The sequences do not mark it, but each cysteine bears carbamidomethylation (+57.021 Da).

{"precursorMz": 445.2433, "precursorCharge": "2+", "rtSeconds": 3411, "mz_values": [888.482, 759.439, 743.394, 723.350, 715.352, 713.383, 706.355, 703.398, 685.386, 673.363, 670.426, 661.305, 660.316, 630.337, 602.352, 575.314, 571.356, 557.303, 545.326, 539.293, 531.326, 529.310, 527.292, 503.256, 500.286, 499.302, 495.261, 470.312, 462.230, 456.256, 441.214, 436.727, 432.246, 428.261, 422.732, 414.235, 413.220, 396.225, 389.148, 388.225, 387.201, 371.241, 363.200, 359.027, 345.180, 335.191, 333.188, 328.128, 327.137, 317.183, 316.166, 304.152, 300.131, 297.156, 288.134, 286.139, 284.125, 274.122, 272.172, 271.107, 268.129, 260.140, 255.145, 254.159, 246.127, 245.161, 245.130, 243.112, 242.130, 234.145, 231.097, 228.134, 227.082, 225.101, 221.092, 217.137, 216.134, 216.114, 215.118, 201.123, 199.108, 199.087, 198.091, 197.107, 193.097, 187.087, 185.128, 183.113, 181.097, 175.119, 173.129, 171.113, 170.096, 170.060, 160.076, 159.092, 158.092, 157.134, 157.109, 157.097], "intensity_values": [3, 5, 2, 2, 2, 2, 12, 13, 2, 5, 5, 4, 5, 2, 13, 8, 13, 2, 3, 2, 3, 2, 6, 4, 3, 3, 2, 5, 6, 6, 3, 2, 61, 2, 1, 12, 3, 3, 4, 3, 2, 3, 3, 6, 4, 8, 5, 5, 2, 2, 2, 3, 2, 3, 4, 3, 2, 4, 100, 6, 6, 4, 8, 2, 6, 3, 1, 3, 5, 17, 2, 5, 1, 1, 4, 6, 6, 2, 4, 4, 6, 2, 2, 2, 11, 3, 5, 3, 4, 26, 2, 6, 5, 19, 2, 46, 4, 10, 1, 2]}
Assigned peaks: 432.246 [y4] | 159.092 [imm. W] | 234.145 [y2] | 703.398 [y7] | 602.352 [y6] | 414.235 [y4-H2O] | 335.191 [y3] | 216.134 [y2-H2O] | 268.129 [int. PTS-H2O] | 288.134 [b2] | 260.140 [a2] | 286.139 [int. PTS] | 545.326 [y5] | 317.183 [y3-H2O] | 436.727 [p-NH3++] | 685.386 [y7-H2O]
Assignment: WTGIPTSK
Chance of being right: 0.99
Molecular formula: C41H64N10O12
Monoisotopic mass: 888.4705 Da
Explained intensity: 31%
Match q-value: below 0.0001
Protein's organism: Ruegeria pomeroyi
Residues the ladder does not order: S7-K8
Probable co-eluting peptide: ALMLEGTR, 2+, precursor 445.74. Ions: 175.119 [y1] | 185.128 [b2] | 333.188 [y3] | 462.230 [y4] | 575.314 [y5] | 706.355 [y6]

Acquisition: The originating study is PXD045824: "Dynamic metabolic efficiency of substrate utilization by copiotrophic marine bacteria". Organisms in this study: Alteromonas macleodii and Ruegeria pomeroyi DSS-3. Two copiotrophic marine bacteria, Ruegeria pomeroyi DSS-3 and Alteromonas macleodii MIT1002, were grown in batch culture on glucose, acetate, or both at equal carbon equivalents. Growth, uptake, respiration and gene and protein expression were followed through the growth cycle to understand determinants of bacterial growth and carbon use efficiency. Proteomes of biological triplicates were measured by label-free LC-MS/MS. The sample: strain: DSS-3; material: cells; medium: glucose + acetate. Proteins were proteolysed with trypsin. The experiment used Orbitrap Fusion as its mass spectrometer.